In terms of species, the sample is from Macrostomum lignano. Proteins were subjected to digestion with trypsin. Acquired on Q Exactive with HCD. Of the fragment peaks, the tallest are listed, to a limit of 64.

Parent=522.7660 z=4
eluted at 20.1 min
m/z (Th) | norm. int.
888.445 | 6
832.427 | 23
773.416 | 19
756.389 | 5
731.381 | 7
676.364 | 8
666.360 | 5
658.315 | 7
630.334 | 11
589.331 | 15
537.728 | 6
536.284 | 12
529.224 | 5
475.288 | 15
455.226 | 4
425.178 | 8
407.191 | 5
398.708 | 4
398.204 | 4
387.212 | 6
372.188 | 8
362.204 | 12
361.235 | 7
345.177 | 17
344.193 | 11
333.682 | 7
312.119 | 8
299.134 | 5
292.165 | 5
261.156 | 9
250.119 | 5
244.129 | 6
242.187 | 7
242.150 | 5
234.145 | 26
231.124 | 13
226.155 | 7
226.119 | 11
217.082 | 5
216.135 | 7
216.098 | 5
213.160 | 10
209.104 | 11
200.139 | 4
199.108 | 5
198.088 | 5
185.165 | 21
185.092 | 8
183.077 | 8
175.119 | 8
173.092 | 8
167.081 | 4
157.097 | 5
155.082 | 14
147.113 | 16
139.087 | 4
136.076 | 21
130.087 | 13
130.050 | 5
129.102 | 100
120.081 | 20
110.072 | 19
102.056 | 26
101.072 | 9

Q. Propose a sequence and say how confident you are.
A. LKHATDENYKDPSNLQSK
Confidence in the match: 99%

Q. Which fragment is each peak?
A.
ion	m/z
y1-H2O	129.102
y2	234.145
immonium E	102.056
immonium Y	136.076
immonium H	110.072
y7	773.416
y3-NH3	345.177
y1	147.113
y5	589.331
y4	475.288
y1-NH3	130.087
y3	362.204
y3-H2O	344.193
immonium Q	101.072
int(HATD)	425.178
y6	676.364
y3-NH3++	173.092
b6++	333.682
y2-H2O	216.135
b11++	658.315
b2	242.187
b3-H2O	361.235
y8	888.445
y7++	387.212
y7-NH3	756.389
b6	666.360
int(PSN)	299.134
int(YKD)	407.191
b7++	398.204
b8++	455.226

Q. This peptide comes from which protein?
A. SH3 domain-containing protein (BOX15_Mlig018154g1, A0A267GU25), residues 600 to 617; the same sequence is also encoded elsewhere (other genes: 2).

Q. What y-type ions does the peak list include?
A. y1, y2, y3, y4, y5, y6, y7 and y8.

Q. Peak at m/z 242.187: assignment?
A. The ion b2 gives the peak at m/z 242.187; it corresponds to the first 2 residues (LK), charge 1+.